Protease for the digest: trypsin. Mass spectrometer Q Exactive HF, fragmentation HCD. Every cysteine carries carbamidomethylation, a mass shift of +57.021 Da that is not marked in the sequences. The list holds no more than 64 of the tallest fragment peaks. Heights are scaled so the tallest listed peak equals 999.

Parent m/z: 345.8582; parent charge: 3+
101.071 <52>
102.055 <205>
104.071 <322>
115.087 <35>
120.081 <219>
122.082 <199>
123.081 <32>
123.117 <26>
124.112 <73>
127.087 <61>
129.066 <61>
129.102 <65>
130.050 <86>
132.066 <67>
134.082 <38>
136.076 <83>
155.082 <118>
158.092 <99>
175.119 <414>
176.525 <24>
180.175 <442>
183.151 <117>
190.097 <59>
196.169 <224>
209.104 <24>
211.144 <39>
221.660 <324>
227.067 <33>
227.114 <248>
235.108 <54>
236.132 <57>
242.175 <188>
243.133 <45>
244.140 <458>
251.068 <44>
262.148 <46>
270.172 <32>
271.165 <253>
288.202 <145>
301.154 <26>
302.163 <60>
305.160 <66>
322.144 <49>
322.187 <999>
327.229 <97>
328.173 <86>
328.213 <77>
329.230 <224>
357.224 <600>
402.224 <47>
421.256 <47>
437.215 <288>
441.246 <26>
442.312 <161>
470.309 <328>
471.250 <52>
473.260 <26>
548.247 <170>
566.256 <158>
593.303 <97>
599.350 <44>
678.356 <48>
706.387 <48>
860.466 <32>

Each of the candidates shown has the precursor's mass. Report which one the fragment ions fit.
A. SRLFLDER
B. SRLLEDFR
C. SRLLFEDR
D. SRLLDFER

The answer is B. Per candidate, the matched b and y ions number 3 for A, 8 for B, 5 for C and 5 for D.

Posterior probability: 99%
Ion assignments:
- 102.055: Imm-E
- 120.081: Imm-F
- 158.092: y1-NH3
- 175.119: y1
- 227.114: b2-NH3
- 243.133: internal LE
- 244.140: b2
- 305.160: y2-NH3
- 322.187: y2
- 329.230: a3
- 357.224: b3
- 437.215: y3
- 442.312: a4
- 470.309: b4
- 548.247: y4-H2O
- 566.256: y4
- 599.350: b5